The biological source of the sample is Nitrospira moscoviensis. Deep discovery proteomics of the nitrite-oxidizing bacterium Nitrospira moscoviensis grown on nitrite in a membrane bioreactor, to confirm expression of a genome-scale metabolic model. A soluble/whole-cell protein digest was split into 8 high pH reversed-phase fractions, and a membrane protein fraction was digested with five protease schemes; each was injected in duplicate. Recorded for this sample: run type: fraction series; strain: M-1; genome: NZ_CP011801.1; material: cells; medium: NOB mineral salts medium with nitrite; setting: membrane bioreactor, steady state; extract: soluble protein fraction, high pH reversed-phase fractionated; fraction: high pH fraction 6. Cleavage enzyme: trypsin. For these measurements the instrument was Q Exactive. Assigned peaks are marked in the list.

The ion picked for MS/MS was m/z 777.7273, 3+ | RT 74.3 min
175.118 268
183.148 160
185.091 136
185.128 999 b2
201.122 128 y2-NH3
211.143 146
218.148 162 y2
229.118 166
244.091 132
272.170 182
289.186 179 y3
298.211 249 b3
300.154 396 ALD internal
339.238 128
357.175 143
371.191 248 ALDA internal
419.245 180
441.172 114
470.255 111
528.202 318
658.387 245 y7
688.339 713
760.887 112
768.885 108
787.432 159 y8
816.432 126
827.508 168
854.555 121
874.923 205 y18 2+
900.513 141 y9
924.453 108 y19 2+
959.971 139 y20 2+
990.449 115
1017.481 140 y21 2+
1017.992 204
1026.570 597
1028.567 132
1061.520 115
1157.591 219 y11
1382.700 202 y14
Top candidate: IALDAVGGDHGPAPC[Carbamidomethyl]IEGALQAAK
Confidence: 99%
Lower-ranked matches: none found
Modified residues: carbamidomethylation on C15
Elemental formula: C100H163N29O33S
Monoisotopic mass: 2330.1689 Da
Explained intensity: 45%
Bonds covered: 12 of 23
Order taken from the database: I1-A2, G7-H10, G11-A13, P14-C15, G18-Q21, A23-K24